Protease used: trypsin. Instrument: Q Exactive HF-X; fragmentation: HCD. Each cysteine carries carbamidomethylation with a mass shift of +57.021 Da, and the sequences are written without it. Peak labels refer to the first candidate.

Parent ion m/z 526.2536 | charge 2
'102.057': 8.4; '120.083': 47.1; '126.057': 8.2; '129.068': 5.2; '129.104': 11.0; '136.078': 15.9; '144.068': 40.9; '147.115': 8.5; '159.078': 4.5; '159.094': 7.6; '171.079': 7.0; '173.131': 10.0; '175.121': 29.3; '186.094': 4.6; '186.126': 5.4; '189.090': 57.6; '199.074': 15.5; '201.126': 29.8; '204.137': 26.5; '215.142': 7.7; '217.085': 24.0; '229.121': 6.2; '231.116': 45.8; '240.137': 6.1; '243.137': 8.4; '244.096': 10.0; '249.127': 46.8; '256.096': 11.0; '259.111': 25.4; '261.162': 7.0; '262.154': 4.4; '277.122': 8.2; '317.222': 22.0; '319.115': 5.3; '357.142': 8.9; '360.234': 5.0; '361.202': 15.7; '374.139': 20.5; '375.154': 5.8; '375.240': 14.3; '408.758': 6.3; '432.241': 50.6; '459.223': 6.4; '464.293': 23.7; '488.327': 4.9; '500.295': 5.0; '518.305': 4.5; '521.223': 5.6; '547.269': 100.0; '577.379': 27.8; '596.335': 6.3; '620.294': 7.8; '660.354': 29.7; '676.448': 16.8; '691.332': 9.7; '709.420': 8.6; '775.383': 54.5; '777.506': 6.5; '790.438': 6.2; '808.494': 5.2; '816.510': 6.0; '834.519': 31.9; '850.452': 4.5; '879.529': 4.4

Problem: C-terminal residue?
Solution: The residue is arginine (R).

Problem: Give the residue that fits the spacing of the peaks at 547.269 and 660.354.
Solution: Peak-to-peak difference 113.085; matches leucine or isoleucine (L/I), residue mass 113.084.

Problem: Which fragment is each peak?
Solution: a1 102.057, F immonium 120.083, W immonium 159.094, y1 175.121, internal DI-CO 201.126, internal DI 229.121, a2 249.127, b2-H2O 259.111, b2 277.122, y2 361.202, b3-H2O 374.139, y3 432.241, y4 547.269, y5 660.354, y6 775.383

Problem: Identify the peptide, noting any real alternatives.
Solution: EFDIDAWR
Confidence in the match: firm, 99%
Not ruled out: none close
Likely interfering peptide: VNQLELAVINLHGR (3+, m/z 525.98): y5 596.335, y6 709.420, y7 808.494, y8 879.529